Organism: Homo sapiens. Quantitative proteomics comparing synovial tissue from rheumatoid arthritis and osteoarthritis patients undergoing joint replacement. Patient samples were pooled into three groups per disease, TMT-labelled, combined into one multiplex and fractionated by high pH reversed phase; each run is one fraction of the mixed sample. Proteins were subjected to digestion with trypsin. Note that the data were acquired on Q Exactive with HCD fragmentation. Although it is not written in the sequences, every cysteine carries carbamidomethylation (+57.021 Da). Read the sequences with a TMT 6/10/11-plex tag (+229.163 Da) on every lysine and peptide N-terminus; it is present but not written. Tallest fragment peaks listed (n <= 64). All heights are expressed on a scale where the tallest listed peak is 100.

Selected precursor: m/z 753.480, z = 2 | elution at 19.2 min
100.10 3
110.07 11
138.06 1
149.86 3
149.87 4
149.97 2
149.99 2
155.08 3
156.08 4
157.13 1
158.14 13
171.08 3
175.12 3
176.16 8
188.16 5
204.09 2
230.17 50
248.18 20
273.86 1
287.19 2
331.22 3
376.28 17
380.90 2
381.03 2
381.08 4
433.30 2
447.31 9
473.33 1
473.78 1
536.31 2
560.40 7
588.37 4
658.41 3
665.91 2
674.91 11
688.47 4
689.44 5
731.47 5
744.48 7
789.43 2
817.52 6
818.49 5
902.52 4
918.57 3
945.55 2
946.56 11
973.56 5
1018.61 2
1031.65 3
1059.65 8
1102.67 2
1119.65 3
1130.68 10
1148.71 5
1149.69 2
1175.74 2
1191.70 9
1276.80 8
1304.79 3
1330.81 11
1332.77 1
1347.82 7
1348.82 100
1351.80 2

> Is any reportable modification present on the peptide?
Nope.

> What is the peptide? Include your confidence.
{"TKEELAK": 0.99}

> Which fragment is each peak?
230.17 tag ion
331.22 b(1)
376.28 y(1)
447.31 y(2)
473.78 b(4)++
560.40 y(3)
588.37 y(6)++
688.47 b(2)
689.44 y(4)
744.48 parent-H2O++
817.52 b(3)
818.49 y(5)
918.57 a(4)
946.56 b(4)
1031.65 a(5)
1059.65 b(5)
1130.68 b(6)
1175.74 y(6)

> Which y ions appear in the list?
y1, y2, y3, y4, y5 and y6.